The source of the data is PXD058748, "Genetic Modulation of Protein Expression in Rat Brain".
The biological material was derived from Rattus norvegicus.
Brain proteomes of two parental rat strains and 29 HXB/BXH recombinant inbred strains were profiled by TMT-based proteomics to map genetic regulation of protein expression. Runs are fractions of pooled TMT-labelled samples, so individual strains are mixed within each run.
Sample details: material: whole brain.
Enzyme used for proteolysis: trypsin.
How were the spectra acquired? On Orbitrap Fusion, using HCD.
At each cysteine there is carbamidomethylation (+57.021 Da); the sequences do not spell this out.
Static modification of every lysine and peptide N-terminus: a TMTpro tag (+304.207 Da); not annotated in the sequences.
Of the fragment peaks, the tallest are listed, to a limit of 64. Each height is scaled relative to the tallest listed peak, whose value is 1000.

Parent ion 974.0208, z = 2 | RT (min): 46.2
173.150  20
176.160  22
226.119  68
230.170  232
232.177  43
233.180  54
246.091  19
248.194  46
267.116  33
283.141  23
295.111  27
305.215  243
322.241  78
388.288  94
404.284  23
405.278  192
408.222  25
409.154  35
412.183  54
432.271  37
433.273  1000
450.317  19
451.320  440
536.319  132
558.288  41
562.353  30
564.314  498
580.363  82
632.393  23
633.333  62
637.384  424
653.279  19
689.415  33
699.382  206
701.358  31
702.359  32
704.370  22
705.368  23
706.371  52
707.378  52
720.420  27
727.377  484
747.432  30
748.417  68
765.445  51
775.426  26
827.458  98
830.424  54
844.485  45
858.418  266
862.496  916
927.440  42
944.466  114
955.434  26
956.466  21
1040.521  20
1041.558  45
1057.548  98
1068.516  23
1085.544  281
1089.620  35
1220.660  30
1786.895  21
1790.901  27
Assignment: QMYMNLPQGEK
Match probability: 0.99
Theoretical neutral mass: 1946.0251 Da | Backbone bonds with an ion: 9 of 10 | Order taken from the database: N5-L6
Assigned peaks: 226.12: internal PQ; 246.09: internal MN; 267.12: internal MY-CO; 283.14: internal PQG; 295.11: internal MY; 305.22: intact tag; 405.28: a1; 409.15: internal YMN; 412.18: internal PQGE; 433.27: b1; 451.32: y1; 536.32: a2; 562.35: y2-H2O; 564.31: b2; 580.36: y2; 637.38: y3; 699.38: a3; 727.38: b3; 747.43: y4-H2O; 748.42: y4-NH3; 765.45: y4; 830.42: a4; 844.49: y5-H2O; 858.42: b4; 862.50: y5; 955.43: b5-NH3; 1057.55: a6; 1068.52: b6-NH3; 1085.54: b6; 1089.62: y7; 1220.66: y8